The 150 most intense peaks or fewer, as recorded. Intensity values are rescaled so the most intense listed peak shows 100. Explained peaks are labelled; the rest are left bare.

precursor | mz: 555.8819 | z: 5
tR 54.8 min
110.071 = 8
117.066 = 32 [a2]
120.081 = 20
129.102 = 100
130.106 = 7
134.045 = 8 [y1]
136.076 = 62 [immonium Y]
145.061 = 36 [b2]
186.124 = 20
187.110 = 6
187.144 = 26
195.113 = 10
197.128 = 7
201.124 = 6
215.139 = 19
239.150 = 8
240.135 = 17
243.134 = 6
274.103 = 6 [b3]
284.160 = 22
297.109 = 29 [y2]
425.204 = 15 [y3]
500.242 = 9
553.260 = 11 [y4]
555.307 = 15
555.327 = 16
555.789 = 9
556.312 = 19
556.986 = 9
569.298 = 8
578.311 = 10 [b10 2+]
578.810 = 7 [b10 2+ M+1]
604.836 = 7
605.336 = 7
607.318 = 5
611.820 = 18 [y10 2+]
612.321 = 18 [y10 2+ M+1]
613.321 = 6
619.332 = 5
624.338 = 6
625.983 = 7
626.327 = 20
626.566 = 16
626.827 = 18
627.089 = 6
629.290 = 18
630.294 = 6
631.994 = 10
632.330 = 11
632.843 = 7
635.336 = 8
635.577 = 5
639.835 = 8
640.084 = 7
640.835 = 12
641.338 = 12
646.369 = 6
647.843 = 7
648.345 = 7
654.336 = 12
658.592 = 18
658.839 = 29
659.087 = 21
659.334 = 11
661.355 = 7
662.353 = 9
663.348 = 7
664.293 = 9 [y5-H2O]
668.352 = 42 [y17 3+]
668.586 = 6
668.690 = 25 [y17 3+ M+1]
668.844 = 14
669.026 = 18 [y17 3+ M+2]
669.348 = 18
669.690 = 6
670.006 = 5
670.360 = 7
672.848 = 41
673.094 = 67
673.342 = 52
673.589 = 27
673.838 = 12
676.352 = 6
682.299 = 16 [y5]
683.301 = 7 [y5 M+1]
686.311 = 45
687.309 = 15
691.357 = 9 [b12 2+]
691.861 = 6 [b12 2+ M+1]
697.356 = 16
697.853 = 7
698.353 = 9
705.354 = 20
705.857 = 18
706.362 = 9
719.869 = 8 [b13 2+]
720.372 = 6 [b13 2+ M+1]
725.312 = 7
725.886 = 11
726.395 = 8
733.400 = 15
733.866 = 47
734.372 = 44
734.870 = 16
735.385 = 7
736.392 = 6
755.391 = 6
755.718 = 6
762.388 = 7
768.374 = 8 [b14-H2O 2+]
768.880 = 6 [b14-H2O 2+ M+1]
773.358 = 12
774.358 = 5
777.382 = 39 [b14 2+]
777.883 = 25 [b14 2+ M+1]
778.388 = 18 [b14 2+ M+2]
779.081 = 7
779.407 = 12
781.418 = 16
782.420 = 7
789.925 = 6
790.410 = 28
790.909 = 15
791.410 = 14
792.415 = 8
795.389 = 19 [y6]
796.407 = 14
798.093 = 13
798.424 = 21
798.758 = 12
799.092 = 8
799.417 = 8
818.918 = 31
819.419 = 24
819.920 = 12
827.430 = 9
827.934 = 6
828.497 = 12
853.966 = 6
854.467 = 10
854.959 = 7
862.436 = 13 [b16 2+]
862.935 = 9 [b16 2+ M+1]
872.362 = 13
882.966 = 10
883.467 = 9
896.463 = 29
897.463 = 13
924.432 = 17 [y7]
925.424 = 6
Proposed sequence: SGEVREDLRLPEGDLGKEIEQKYD [99%]
Modified residues: none | Elemental formula: C118H191N33O44 | Calculated monoisotopic mass: 2774.3723 Da | Share of listed intensity explained: 25% | Backbone bonds with an ion: 15 of 23 | From protein: Eukaryotic translation initiation factor 5A-1 (EIF5A, P63241) | Residues: 105-128 | Taxon: Homo sapiens | Measured neutral mass: 2774.373 Da

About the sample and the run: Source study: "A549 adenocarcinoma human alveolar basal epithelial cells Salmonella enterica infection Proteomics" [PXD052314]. Species listed for the study: Escherichia coli and Homo sapiens. Sample conditions: strain: A549; material: cells. No protease digestion was performed before the peptides were measured. Measured on Orbitrap Exploris 480 (HCD).